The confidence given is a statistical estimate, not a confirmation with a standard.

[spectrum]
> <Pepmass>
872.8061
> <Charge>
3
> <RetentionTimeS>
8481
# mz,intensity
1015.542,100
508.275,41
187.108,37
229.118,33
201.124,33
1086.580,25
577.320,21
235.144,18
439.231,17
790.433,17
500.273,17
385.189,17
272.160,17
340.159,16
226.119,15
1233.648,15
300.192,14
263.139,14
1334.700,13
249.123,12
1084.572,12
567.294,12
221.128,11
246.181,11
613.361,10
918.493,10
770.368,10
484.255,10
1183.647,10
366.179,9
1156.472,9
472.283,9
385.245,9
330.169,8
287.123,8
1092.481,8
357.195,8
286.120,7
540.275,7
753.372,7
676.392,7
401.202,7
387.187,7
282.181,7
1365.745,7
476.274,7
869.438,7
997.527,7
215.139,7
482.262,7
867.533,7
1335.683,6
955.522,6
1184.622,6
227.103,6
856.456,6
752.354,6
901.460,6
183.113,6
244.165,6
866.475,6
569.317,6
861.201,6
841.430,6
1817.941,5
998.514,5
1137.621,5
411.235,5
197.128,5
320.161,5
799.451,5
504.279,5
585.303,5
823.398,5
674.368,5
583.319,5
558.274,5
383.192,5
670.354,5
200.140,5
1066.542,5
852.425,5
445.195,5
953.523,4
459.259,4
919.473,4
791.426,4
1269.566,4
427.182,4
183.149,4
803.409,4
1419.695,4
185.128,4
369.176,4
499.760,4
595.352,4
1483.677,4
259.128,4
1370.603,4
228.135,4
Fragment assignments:
246.181 y2 +VK
476.274 y4 +TE
577.320 y5 +T
676.392 y6 +V
790.433 y7 +N
918.493 y8 +Q
1015.542 y9 +P
508.275 y9(2+)
1086.580 y10 +A
1233.648 y11 +F
1334.700 y12 +T
1817.941 y17
229.118 b2 +VE
330.169 b3 +T
387.187 b4 +G
500.273 b5 +I
613.361 b6 +I
799.451 b7 +K[+58.0055]
953.523 b9 +PG
1084.572 b10 +M
1183.647 b11 +V
901.460 y8-NH3
997.527 y9-H2O
998.514 y9-NH3
499.760 y9-NH3(2+)
369.176 b4-H2O
482.262 b5-H2O
595.352 b6-H2O
583.319 b11-H2O(2+)
1365.745 b13-H2O
201.124 a2
221.128 internal TF-CO
226.119 internal PQ
249.123 internal TF
272.160 internal TGI
300.192 internal IK[+58.0055]
320.161 internal TFA
340.159 internal PQN
385.189 internal PGMV
385.245 internal TGII
401.202 internal ETGI
439.231 internal PQNV
540.275 internal PQNVT
585.303 internal PGMVVT
Candidate peptides:
* VETGIIK[+58.0055]PGMVVTFAPQNVTTEVK 75%
Measured neutral mass: 2615.396 Da

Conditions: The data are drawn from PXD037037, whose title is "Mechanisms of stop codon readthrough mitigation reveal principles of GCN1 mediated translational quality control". Species listed for the study: Caenorhabditis elegans and Homo sapiens. The protease here was trypsin. The instrument was Q Exactive HF, and the fragmentation method was HCD.